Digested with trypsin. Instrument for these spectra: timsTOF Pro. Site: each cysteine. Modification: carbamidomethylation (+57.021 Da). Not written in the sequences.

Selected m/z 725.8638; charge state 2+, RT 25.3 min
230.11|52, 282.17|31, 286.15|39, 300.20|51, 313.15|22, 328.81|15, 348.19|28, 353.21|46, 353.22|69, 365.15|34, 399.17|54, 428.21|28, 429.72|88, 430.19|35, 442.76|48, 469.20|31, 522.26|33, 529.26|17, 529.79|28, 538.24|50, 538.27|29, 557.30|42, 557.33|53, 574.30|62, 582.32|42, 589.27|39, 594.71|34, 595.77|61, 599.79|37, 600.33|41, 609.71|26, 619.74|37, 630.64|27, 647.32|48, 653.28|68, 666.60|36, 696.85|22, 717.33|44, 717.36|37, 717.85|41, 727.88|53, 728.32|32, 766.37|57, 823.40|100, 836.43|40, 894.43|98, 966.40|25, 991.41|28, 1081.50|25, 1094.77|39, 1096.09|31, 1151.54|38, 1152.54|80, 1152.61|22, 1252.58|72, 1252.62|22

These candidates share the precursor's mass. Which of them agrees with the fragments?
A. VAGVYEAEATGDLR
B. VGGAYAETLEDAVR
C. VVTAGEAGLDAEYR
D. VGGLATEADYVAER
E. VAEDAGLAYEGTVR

It's C: VVTAGEAGLDAEYR. The b and y ions that match come to 0 for A, 0 for B, 8 for C, 1 for D and 0 for E.

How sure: high, 99%
Peak annotations: 823.40 -> y7 | 894.43 -> y8 | 1252.58 -> y12 | 353.22 -> b4-H2O | 653.28 -> y5 | 766.37 -> y6 | 557.30 -> b6 | 1151.54 -> y11 | 717.36 -> prec-NH3^2+ | 538.27 -> y4